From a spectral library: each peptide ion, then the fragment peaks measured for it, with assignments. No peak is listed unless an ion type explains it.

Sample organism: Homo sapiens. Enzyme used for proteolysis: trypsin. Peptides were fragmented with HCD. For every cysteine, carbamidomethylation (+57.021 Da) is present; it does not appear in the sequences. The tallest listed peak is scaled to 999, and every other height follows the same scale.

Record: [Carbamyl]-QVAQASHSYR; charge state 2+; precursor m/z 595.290
110.072 ... 163 (imm(H))
136.076 ... 56 (imm(Y))
144.077 ... 183 (a1+)
172.072 ... 999 (b1+)
175.120 ... 212 (y1+)
200.103 ... 46 (internal-AQ)
254.114 ... 164 (b2-NH3+)
271.141 ... 518 (b2+)
299.172 ... 54 (internal-VAQ)
338.183 ... 70 (y2+)
342.178 ... 140 (b3+)
425.215 ... 138 (y3+)
541.271 ... 37 (b5+)
562.275 ... 151 (y4+)
649.307 ... 277 (y5+)
720.343 ... 487 (y6+)
830.395 ... 40 (y7-H2O+)
831.381 ... 123 (y7-NH3+)
848.401 ... 448 (y7+)
902.415 ... 66 (y8-NH3+)
919.440 ... 638 (y8+)
1001.482 ... 37 (y9-NH3+)
1018.508 ... 312 (y9+)
ID confidence: high

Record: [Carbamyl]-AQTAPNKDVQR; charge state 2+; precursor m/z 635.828
175.119 ... 105 (y1+)
184.108 ... 16 (internal-PN-CO)
212.103 ... 92 (internal-PN)
215.114 ... 27 (a2+)
226.082 ... 27 (b2-NH3+)
230.113 ... 37 (internal-QT)
243.109 ... 208 (b2+)
283.140 ... 128 (internal-APN)
301.151 ... 59 (internal-QTA)
303.176 ... 27 (y2+)
316.161 ... 24 (a3+)
326.146 ... 347 (b3-H2O+)
327.130 ... 20 (b3-NH3+)
340.197 ... 36 (internal-PNK)
344.156 ... 149 (b3+)
380.210 ... 16 (y6++)
397.182 ... 101 (b4-H2O+)
402.245 ... 193 (y3+)
420.221 ... 42 (y7-NH3++)
428.735 ... 225 (y7++)
455.224 ... 30 (internal-PNKD)
464.254 ... 113 (y8++)
514.778 ... 43 (y9++)
517.273 ... 80 (y4+)
554.292 ... 32 (internal-PNKDV)
569.800 ... 31 (y10-H2O++)
570.295 ... 88 (y10-NH3++)
578.807 ... 16 (y10++)
627.316 ... 51 (p-NH3++)
645.367 ... 80 (y5+)
682.353 ... 18 (internal-PNKDVQ)
742.386 ... 30 (y6-NH3+)
759.411 ... 73 (y6+)
839.436 ... 88 (y7-NH3+)
856.463 ... 999 (y7+)
910.481 ... 23 (y8-NH3+)
927.500 ... 230 (y8+)
1028.548 ... 275 (y9+)
ID confidence: high

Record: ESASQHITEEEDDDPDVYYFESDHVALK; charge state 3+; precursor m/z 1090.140
120.082 ... 64 (imm(F))
129.103 ... 130 (y1-H2O+)
136.076 ... 227 (imm(Y))
147.113 ... 230 (y1+)
213.087 ... 928 (internal-DP)
260.198 ... 90 (y2+)
312.155 ... 472 (internal-PDV)
331.234 ... 142 (y3+)
430.300 ... 126 (y4+)
567.362 ... 167 (y5+)
640.268 ... 173 (b6+)
686.338 ... 128 (y11++)
753.356 ... 210 (b7+)
898.465 ... 500 (y8+)
965.442 ... 164 (b9-H2O+)
1045.530 ... 999 (y9+)
1208.590 ... 766 (y10+)
1241.547 ... 207 (b11+)
1371.662 ... 756 (y11+)
1586.629 ... 606 (b14+)
ID confidence: high